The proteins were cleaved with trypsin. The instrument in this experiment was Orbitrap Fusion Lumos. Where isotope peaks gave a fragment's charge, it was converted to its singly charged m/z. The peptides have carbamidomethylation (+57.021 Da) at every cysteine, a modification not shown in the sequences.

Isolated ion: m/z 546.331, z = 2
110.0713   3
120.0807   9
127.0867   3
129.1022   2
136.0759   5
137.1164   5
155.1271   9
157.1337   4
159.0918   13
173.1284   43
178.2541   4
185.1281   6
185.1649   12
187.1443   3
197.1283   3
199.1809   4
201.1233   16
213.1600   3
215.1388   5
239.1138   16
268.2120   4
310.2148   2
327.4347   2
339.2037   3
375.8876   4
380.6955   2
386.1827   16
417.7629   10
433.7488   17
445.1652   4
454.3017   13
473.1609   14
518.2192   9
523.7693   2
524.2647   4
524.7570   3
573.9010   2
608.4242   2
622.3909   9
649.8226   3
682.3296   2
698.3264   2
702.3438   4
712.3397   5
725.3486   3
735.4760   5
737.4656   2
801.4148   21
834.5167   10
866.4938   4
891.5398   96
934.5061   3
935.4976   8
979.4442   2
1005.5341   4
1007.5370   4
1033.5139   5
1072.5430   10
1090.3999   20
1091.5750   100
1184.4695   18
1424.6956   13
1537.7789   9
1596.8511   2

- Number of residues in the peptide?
  Length: 10 residues.

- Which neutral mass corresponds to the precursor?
  Subtract 1.00728 from the m/z and multiply the result by 2: 1090.647 Da.

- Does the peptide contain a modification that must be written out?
  Yes, the following: a heavy SILAC label on K10.

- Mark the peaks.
  891.5398 y8, 173.1284 a2, 201.1233 b2, 454.3017 int. NLLL, 417.7629 y7²⁺, 834.5167 y7, 155.1271 y1, 137.1164 y1-H2O, 268.2120 y2, 737.4656 y6, 608.4242 y5

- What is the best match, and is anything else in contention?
  SLGPENLLLK[Label:13C(6)15N(2)], 0.99

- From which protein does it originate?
  Phospholipid-transporting ATPase IG (ATP11C, Q8NB49), residues 241 to 250.

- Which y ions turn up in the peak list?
  y1, y2, y5, y6, y7 and y8.